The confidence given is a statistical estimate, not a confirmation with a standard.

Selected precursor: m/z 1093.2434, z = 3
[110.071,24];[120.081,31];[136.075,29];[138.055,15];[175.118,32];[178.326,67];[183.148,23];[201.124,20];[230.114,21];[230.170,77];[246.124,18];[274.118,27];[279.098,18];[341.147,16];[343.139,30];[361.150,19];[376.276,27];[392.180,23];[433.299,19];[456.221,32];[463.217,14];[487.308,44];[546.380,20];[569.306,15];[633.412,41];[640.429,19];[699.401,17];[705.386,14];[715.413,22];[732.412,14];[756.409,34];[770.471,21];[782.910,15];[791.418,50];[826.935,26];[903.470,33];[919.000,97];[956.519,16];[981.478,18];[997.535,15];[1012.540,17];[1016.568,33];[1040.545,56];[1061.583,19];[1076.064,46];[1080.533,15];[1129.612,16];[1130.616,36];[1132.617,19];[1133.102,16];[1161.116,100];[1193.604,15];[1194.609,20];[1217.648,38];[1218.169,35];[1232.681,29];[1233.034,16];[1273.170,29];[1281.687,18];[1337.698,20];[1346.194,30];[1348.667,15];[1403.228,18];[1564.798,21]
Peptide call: SWSLLEQLGLAGADLAAPGVQQQLELERER, 90%
Formula: C143H233N41O47; Monoisotopic mass: 3276.7103 Da; Error: -0.6 ppm; Intensity explained: 43%; Bond coverage: 13 of 29; Source protein: Serine/threonine-protein kinase N1 (PKN1, Q16512); Precursor neutral mass: 3276.708 Da; Order taken from the database: S1-W2, G12-D14, L15-A16, P18-E29
Explained peaks: y1 175.118; int SL 201.124; a2 246.124; b2 274.118; b3-H2O 343.139; b3 361.150; b4-H2O 456.221; b5-H2O 569.306; y11-H2O++ 705.386; y13-NH3++ 782.910; y13++ 791.418; y14++ 826.935; y16++ 919.000; y19++ 1040.545; y20++ 1076.064; y21++ 1132.617; y22++ 1161.116; y23++ 1217.648; y24-NH3++ 1273.170; y24++ 1281.687; y25-NH3++ 1337.698; y25++ 1346.194; y13-NH3 1564.798

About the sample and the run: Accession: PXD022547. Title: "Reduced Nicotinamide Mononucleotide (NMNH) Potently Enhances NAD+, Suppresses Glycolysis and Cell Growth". Sample species: Homo sapiens. Experimental condition: material: cultured cells. The proteins underwent trypsin digestion. The instrument in this experiment was Orbitrap Fusion Lumos; ions were fragmented by HCD.